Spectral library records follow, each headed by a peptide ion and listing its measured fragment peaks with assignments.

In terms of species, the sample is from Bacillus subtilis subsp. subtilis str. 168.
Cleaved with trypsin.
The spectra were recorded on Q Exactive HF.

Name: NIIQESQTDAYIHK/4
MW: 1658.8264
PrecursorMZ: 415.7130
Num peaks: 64
101.071 16 imm Q
102.055 24 imm E
110.072 51 imm H
113.071 9
120.081 11
129.102 35 y(1)-H2O+
130.086 19 y(1)-NH3+
131.082 17
136.076 30 imm Y
141.102 15
142.123 10
147.113 25 y(1)+
155.118 15
156.077 13
159.076 21
171.076 18
175.119 11
183.113 22
185.165 16
187.108 13
187.144 49
189.087 12
195.076 11
197.128 15
199.071 13
199.180 15
200.139 100 a(2)+
201.123 16
211.550 12
215.139 42
216.098 11
217.082 17
228.134 53 b(2)+
241.082 9
242.150 15
249.159 8
251.150 13
258.108 9
262.176 20
266.161 17 y(2)-H2O+
284.172 40 y(2)+
316.181 13 y(5)++
341.218 22 b(3)+
373.695 9 y(6)++
375.260 9
397.256 16 y(3)+
407.257 16
409.193 15
424.219 30 y(7)++
446.235 15
479.243 17 y(8)-H2O++
479.734 25 y(8)-NH3++
488.344 11
514.746 10
515.780 24
543.255 24
560.320 16 y(4)+
566.303 29
587.280 10 y(10)-H2O++
617.387 47
631.357 18 y(5)+
718.435 74
746.384 12 y(6)+
847.431 10 y(7)+
Match probability: 0.99

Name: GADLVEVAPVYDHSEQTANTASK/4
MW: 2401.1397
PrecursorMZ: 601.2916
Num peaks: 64
101.071 45 a(2)+
110.072 11 imm H
129.066 49 b(2)+
129.102 7 y(1)-H2O+
136.076 9 imm Y
141.102 13
143.118 13
169.134 43 int PV-CO
183.113 11
185.165 15
197.128 29 int PV
201.123 64 int DL-CO
216.134 22 y(2)-H2O+
225.098 10 int HS
229.118 75 int DL
244.093 55 b(3)+
287.171 17 y(3)-H2O+
300.155 9 int ADL
305.181 7 y(3)+
328.187 27 int DLV
329.181 27 a(4)+
342.202 7 int LVE
357.176 19 b(4)+
399.224 7 int ADLV
411.223 8
414.680 8
428.250 11 a(5)+
456.245 25 b(5)+
457.229 8 int DLVE
475.219 11 int PVYD
502.262 11 y(5)-H2O+
520.228 7
520.272 15 y(5)+
543.922 15
544.256 26
549.925 54 y(15)+++
550.593 26
557.293 10 a(6)+
567.935 8
573.604 18 y(16)+++
585.288 28 b(6)+
591.309 8 y(6)+
612.279 11 int PVYDH
627.335 8
656.325 9
666.345 11 b(7)-H2O+
684.357 29 b(7)+
692.359 10 y(7)+
717.318 16 y(13)-H2O++
726.323 26 y(13)++
755.394 14 b(8)+
815.379 33 y(15)-H2O++
824.384 100 y(15)++
850.897 15 y(16)-H2O++
859.903 15 y(16)++
860.403 21 y(16)++ M+1
891.425 7
900.430 10 y(17)-H2O++
909.436 11 y(17)++
973.960 8 y(18)++
974.458 11 y(18)++ M+1
1018.478 9 y(10)-H2O+
1036.489 9 y(10)+
1442.606 7
Match probability: 0.99

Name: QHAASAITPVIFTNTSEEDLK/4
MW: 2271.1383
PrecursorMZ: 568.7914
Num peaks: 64
102.055 13 imm E
104.053 11
110.072 32 imm H
116.071 16
120.081 67 imm F
129.066 10
129.102 91 y(1)-H2O+
130.086 21 y(1)-NH3+
134.045 11
136.076 25
138.091 17
143.118 24
147.113 45 y(1)+
155.081 8
157.097 18
157.134 18
159.091 8
169.133 52 int PV-CO
171.092 11
171.113 11
171.149 17
173.129 14
175.119 20
185.165 24 int VI-CO
187.144 12 int IT-CO
197.128 100 int PV
201.123 30
213.160 16 int VI
215.139 26 int IT
221.103 8
227.103 8
243.134 9
248.114 9 b(2)-H2O+
249.098 14 b(2)-NH3+
260.197 38 y(2)+
298.176 14 int TPV
301.187 11
310.212 30 int PVI
375.223 8 y(3)+
381.698 10 b(8)-H2O++
382.190 12 b(8)-NH3++
390.703 18 b(8)++
391.172 12 b(4)-NH3+
484.324 10
485.326 11
504.266 12 y(4)+
531.229 10
548.257 22 b(6)-H2O+
549.241 9 b(6)-NH3+
554.946 8
566.268 36 b(6)+
615.297 8 y(5)-H2O+
633.308 20 y(5)+
679.354 34 b(7)+
720.341 38 y(6)+
737.874 9 y(13)-H2O++
746.879 9 y(13)++
747.382 17
747.493 9
762.390 12 b(8)-H2O+
821.389 13 y(7)+
871.494 8
889.502 14
1036.478 16 y(9)+
Match probability: 0.99